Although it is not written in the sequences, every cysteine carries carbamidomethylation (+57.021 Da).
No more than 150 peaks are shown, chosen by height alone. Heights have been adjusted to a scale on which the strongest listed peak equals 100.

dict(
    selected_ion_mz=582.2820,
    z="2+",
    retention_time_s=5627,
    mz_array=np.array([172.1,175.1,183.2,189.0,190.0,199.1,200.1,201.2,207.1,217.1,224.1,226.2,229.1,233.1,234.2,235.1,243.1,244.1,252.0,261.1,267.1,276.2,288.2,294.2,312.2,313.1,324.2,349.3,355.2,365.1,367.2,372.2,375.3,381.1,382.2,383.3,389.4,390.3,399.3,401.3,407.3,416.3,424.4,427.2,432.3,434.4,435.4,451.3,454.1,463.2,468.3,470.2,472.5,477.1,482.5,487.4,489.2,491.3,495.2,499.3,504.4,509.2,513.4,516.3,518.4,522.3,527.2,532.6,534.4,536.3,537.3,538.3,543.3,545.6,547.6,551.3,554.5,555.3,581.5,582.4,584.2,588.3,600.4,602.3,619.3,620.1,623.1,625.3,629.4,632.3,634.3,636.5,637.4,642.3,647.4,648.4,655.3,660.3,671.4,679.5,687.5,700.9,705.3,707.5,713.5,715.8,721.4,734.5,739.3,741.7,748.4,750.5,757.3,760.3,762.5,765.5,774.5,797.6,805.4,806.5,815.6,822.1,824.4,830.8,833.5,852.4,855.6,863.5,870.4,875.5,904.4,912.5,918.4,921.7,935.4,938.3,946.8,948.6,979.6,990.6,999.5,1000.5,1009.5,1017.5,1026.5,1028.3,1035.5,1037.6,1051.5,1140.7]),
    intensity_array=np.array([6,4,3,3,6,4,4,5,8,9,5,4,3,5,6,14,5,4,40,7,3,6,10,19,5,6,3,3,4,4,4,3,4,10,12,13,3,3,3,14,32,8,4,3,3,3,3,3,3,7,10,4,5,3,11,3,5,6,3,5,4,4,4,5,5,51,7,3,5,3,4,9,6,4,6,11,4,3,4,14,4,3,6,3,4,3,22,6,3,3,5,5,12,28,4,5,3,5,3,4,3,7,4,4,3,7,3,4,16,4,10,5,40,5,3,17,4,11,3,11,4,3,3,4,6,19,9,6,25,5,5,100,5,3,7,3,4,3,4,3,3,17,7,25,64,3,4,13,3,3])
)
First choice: HNFQDDLFK (confidence 0.99)
Modifications: none; Precursor neutral mass: 1162.549 Da; Order not fixed by the main ion series: none
Annotation: 294.2 y(2), 407.3 y(3), 522.3 y(4), 637.4 y(5), 765.5 y(6), 383.3 y(6) 2+, 912.5 y(7), 1026.5 y(8), 252.0 b(2), 399.3 b(3), 527.2 b(4), 642.3 b(5), 757.3 b(6), 870.4 b(7), 1017.5 b(8), 276.2 y(2)-H2O, 619.3 y(5)-H2O, 748.4 y(6)-NH3, 1009.5 y(8)-NH3, 234.2 b(2)-H2O, 235.1 b(2)-NH3, 381.1 b(3)-H2O, 382.2 b(3)-NH3, 625.3 b(5)-NH3, 739.3 b(6)-H2O, 852.4 b(7)-H2O, 999.5 b(8)-H2O, 1000.5 b(8)-NH3, 224.1 a(2)

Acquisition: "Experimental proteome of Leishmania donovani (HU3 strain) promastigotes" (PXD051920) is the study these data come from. Source species: Leishmania donovani. The sample: strain: HU3; material: promastigote cells; time: mid-logarithmic growth phase; medium: RPMI with 10% fetal bovine serum and hemin. Protease: trypsin. Instrument of acquisition: LTQ Orbitrap Velos. Fragment tolerance: 0.5 m/z.